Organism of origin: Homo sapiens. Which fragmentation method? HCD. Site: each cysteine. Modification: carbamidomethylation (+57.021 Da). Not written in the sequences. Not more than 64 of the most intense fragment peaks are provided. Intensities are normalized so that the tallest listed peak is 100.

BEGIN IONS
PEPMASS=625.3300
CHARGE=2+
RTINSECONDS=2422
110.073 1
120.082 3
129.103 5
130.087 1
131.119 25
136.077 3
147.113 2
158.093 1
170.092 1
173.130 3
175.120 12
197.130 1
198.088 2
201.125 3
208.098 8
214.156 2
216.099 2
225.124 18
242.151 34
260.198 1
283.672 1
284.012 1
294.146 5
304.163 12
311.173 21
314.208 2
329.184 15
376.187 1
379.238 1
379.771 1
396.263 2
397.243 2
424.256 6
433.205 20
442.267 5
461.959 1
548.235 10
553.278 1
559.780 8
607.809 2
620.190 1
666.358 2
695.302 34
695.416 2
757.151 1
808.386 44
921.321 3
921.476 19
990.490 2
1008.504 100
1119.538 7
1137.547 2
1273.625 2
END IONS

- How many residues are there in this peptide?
  10 residues in total.

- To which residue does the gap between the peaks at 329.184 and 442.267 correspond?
  A residue mass of 113.084, that of leucine or isoleucine (L/I), matches the observed gap of 113.083.

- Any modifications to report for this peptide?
  None to report.

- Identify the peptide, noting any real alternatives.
  LQSIIFDEER, 99%

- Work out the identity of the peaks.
  - y1, 175.120
- y2, 304.163
- y3, 433.205
- y4, 548.235
- y5, 695.302
- y6, 808.386
- y7, 921.476
- y8, 1008.504
- b2, 242.151
- b3, 329.184
- b4, 442.267
- y1-17, 158.093
- y8-18, 990.490
- y9-17, 1119.538
- y9-18^2, 559.780
- b2-17, 225.124
- b3-18, 311.173
- b4-18, 424.256
- a2, 214.156
- int. SI-28, 173.130
- int. QS-18, 198.088
- int. SI, 201.125
- int. QS, 216.099
- int. SII, 314.208
- int. IFD, 376.187
- F immonium, 120.082

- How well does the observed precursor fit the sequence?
  Expected m/z 625.3248; deviation +8.3 ppm.

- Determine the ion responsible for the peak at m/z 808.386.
  The signal at m/z 808.386 is annotated y6: the last 6 residues (IFDEER), charge 1+.

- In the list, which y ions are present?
  y1, y2, y3, y4, y5, y6, y7 and y8.